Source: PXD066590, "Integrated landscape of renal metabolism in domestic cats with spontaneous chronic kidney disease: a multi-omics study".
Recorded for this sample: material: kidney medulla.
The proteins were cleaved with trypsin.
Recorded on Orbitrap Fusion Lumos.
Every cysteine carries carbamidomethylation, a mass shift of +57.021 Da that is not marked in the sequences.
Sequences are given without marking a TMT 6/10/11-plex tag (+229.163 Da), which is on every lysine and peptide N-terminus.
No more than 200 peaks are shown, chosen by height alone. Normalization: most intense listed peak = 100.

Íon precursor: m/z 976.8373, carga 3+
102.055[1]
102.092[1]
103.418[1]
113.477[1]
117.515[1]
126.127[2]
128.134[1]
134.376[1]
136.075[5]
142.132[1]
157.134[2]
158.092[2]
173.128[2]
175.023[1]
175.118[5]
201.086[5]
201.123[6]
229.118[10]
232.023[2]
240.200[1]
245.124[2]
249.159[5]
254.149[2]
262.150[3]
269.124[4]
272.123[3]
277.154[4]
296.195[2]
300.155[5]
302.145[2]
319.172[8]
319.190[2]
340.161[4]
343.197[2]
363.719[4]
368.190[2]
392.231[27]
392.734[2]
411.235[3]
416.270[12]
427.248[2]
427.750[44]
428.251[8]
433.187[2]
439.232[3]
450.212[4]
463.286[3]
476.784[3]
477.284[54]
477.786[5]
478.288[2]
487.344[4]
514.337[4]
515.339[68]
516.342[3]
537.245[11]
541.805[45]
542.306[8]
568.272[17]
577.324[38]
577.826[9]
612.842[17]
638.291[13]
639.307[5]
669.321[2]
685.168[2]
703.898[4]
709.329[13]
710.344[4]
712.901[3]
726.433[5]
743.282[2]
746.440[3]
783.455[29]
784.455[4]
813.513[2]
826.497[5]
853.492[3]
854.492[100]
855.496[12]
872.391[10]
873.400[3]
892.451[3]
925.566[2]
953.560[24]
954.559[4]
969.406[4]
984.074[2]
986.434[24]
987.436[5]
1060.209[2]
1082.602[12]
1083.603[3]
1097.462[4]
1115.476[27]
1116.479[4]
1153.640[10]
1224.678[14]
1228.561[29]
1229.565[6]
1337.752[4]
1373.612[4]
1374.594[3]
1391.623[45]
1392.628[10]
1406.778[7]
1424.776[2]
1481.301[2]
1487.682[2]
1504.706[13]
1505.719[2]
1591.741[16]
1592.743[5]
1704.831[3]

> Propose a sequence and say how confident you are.
SVVPGGGAVEAALSIYLENYATSMGSR (firm, 99%)

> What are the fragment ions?
854.492	b8
515.339	b3
1391.623	y12
783.455	b7
1228.561	y11
1115.476	y10
953.560	b9
986.434	y9
1591.741	y14
1224.678	b12
638.291	y6
1504.706	y13
709.329	y7
1082.602	b10
416.270	b2
855.496	b8 isotope
537.245	y5
1392.628	y12 isotope
229.118	internal VE
872.391	y8
1153.640	b11
319.172	y3
1406.778	b14-H2O
1229.565	y11 isotope
201.123	internal LS
249.159	internal IY-CO
300.155	internal AVE
201.086	internal EA
826.497	a8
726.433	b6
987.436	y9 isotope
175.118	y1
1592.743	y14 isotope
136.075	Imm-Y
1373.612	y12-H2O
340.161	internal PGGGA
954.559	b9 isotope
1097.462	y10-H2O
450.212	y4
969.406	y9-NH3
277.154	internal IY
1116.479	y10 isotope
269.124	y5++
1337.752	b13
487.344	a3
784.455	b7 isotope
1083.603	b10 isotope
439.232	internal PGGGAV
1374.594	y12-NH3
516.342	b3 isotope
272.123	internal EAA
262.150	y2
1704.831	y15
873.400	y8 isotope
925.566	a9
433.187	y4-NH3
173.128	internal LS-CO
126.127	tag reporter
254.149	internal VPG
296.195	internal VVP
343.197	internal AALS
302.145	y3-NH3
1505.719	y13 isotope
1487.682	y13-NH3
245.124	y2-NH3
158.092	y1-NH3
128.134	tag reporter
102.055	Imm-E

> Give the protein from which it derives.
T-complex protein 1 subunit alpha (TCP1, A0ABI7Z4U7), residues 421 to 447.